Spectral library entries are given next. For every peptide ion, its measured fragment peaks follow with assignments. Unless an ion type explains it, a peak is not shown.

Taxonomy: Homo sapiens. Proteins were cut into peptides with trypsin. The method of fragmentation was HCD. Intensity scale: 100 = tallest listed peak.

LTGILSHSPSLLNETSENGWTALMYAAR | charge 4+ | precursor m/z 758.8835
1462.787|5% b14;1334.750|5% b13 isotope;1333.752|5% b13;1253.609|7% y11;1219.712|18% b12;
1139.568|10% y10;1121.548|5% y10-H2O;1106.622|28% b11;1088.614|6% b11-H2O;1082.544|11% y9;
993.536|18% b10;975.990|11% b19++;975.531|8% b10-H2O;967.487|7% b19-NH3++;896.466|81% y8;
881.453|4% b17-H2O++;809.451|16% b8;795.418|71% y7;731.898|8% b14++;724.381|73% y6;
667.376|6% b13++;611.297|100% y5;553.817|7% b11++;544.808|8% b11-H2O++;497.273|5% b10++;
488.267|6% b10-H2O++;480.257|79% y4;388.147|4% int SENG;385.244|8% b4;357.249|10% a4;
345.139|4% int NET;327.129|4% int NET-H2O;317.193|22% y3;272.160|7% b3;254.150|9% b3-H2O;
246.156|12% y2;244.091|11% int NE;229.129|4% y2-NH3;228.134|4% int LN;226.082|6% int NE-H2O;
225.098|4% int SH;215.139|14% b2;187.144|16% a2;175.119|15% y1;173.092|6% int TA;
159.092|54% imm(W);145.097|5% int TA-CO;136.076|4% imm(Y);110.072|4% imm(H)
Est. probability: 99%

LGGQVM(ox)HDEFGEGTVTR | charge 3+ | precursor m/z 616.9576
1247.562|21% y11;1110.508|27% y10;996.474|16% y9 isotope;995.468|14% y9;983.432|12% b9;
868.388|100% y16++;866.435|35% y8;859.374|24% y16-H2O++;840.376|38% y15++ isotope;839.880|28% y15++;
836.384|47% y16-CH4SO++;808.378|23% y15-CH4SO++ isotope;807.875|19% y15-CH4SO++;747.842|18% y13++ isotope;747.337|15% y13++;
719.367|100% y7;715.339|16% y13-CH4SO++;662.347|27% y6;624.287|23% y11++;533.304|97% y5;
476.284|15% y4;375.234|18% y3;356.191|13% b4;276.164|12% y2;258.145|15% int GTV;
243.108|15% int GGQ;228.134|11% b3;187.071|13% int GE;186.087|10% int GQ;175.119|24% y1;
171.113|34% b2;143.118|16% a2;120.081|36% imm(F)
Est. probability: 99%

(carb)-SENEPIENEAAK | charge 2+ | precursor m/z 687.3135
1114.539|5% y10;1097.520|3% y10-NH3;1000.494|6% y9;982.486|5% y9-H2O;871.454|100% y8;
854.429|4% y8-NH3;853.444|5% y8-H2O;774.400|18% y7;661.316|32% y6;654.310|12% int PIENEA;
643.305|8% y6-H2O;583.272|18% int PIENE;532.273|20% y5;515.244|3% y5-NH3;503.173|7% b4;
486.145|4% b4-NH3;454.230|7% int NEPI;444.172|3% int ENEA;436.230|11% y8++;418.230|8% y4;
400.219|3% y4-H2O;374.131|7% b3;373.135|9% int ENE;355.125|7% int ENE-H2O;340.187|11% int EPI;
315.130|5% int NEA;289.187|12% y3;244.093|38% int EN;242.077|16% b2-H2O;226.082|26% int EN-H2O;
218.150|12% y2;216.098|12% int EN-CO;211.144|8% int PI;183.149|12% int PI-CO;147.113|12% y1;
131.045|8% b1;130.086|6% y1-NH3;129.102|8% y1-H2O;103.050|5% a1;102.055|22% imm(E)
Est. probability: 99%

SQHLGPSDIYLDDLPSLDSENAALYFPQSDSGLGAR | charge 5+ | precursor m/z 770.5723
1554.752|7% b14;1297.620|8% y12;1134.555|19% y11;1098.524|14% b10;987.488|100% y10;
969.478|12% y10-H2O;935.460|23% b9;890.436|12% y9;873.410|7% y9-NH3;822.376|16% b8;
777.878|16% b14++;768.874|7% b14-H2O++;762.377|61% y8;721.335|24% b13++;712.331|6% b13-H2O++;
675.344|23% y7;663.821|6% b12++;606.309|9% b11++;567.782|27% y11++;560.318|43% y6;
558.778|5% y11-H2O++;549.766|10% b10++;540.761|6% b10-H2O++;507.210|7% int YLDD;500.240|5% int PSLDS;
494.248|97% y10++;485.243|20% y10-H2O++;473.284|24% y5;466.242|5% b4;428.179|12% int PQSD;
416.263|8% y4;413.205|26% int PSDI;392.184|8% int DIY;348.193|17% int ALY;344.146|12% int LDD;
313.152|6% int PQS;303.178|27% y3;277.155|17% int IY;257.125|6% int NAA;249.160|16% int IY-CO;
226.119|27% int PQ;175.120|6% y1;136.076|55% imm(Y);120.081|26% imm(F)
Est. probability: 99%

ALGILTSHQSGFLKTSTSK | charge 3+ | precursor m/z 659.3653
1183.631|7% y11;1166.608|8% y11-NH3;1055.569|12% y10;953.029|4% y18++;896.484|100% y17++;
887.976|17% y17-NH3++;887.476|11% y17-H2O++;811.431|92% y15++;802.926|11% y15-H2O++ isotope;802.418|9% y15-H2O++;
764.451|4% y7;754.886|45% y14++;704.362|19% y13++;635.684|12% y18+++;598.326|31% y17+++ isotope;
597.992|20% y17+++;523.273|13% y5;355.235|16% b4;327.239|26% a4;284.197|7% int LGI;
242.150|44% b3;185.128|32% b2;157.133|71% a2;147.113|10% y1;129.102|17% y1-H2O
Est. probability: 99%